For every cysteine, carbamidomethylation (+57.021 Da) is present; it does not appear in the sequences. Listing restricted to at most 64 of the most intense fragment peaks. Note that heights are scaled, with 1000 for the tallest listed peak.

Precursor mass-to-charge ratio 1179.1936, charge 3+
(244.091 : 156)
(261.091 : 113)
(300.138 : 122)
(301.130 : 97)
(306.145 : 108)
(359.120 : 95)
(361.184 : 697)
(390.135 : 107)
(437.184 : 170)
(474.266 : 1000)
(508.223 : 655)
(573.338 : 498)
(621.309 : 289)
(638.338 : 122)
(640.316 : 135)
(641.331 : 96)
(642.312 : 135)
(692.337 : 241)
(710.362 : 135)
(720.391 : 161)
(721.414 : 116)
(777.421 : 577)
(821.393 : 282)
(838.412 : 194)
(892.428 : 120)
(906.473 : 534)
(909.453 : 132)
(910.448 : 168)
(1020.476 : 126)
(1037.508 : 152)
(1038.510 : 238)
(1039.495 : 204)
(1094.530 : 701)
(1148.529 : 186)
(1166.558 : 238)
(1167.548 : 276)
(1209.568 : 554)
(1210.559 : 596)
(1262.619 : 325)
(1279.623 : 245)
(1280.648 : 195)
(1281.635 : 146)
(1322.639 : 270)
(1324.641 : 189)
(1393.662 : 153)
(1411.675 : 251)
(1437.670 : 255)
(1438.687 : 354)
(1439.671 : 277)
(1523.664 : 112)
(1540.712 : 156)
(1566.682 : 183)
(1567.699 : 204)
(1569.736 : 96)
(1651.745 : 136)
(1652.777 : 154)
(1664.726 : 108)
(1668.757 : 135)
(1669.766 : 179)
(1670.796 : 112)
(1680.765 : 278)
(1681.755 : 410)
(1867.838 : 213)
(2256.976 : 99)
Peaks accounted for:
internal ME: 261.09
internal PMA: 300.14
b3-17: 306.15
y3: 361.18
internal MEE: 390.14
b4-17: 437.18
y4: 474.27
b5-17: 508.22
y5: 573.34
b6-17: 621.31
b6: 638.34
b7-17: 692.34
y6: 720.39
y7: 777.42
b8-17: 821.39
b8: 838.41
b9-17: 892.43
y8: 906.47
b9: 909.45
b10-18: 1020.48
y9: 1037.51
b10: 1038.51
y10: 1094.53
b11-18: 1148.53
b11: 1166.56
y11: 1209.57
b12-17: 1262.62
b12: 1279.62
y12: 1322.64
b13-17: 1393.66
y13: 1437.67
y14: 1566.68
y14 isotope: 1567.70
b15-17: 1651.75
y15-17: 1664.73
b15: 1668.76
b15 isotope: 1669.77
y15: 1681.76
y16: 1867.84
y19: 2256.98
Likeliest peptide: QPPMALAEAEQLMEEWN[Deamidated]EDLDGMEGFVLEGR 60%; alternatively QPPMALAEAEQLMEEWNEDLDGMEGFVLEGR with an M+1 precursor 10%
Measured neutral mass: 3534.559 Da

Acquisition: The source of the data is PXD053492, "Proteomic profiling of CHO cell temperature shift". The sample was sourced from Cricetulus griseus. Recorded for this sample: strain: CHO-K1 (monoclonal antibody producing); material: cells; medium: SFM-II; treatment: temperature shift to 31 °C. The digest was prepared with trypsin. Instrument = Orbitrap Eclipse; fragmentation = HCD.